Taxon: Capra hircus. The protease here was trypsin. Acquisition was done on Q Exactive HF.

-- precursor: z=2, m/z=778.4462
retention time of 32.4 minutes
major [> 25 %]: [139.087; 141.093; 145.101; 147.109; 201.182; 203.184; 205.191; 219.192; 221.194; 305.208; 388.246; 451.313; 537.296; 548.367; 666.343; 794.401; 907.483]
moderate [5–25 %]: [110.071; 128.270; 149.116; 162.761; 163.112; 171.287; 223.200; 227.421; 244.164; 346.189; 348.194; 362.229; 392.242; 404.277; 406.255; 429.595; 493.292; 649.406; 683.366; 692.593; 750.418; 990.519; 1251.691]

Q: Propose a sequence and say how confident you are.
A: [+304.2054]-TMEQLTPK[+304.2054]
How sure: near certain

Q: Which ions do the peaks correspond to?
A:
ion	m/z
y1 +K[+304.2054]	451.31
y2 +P	548.37
y3 +T	649.41
b1 +[+304.2054]-T	406.26
b2 +M	537.30
b3 +E	666.34
b4 +Q	794.40
b5 +L	907.48
b6-H2O	990.52
cleaved tag	305.21

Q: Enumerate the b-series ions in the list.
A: b1, b2, b3, b4 and b5.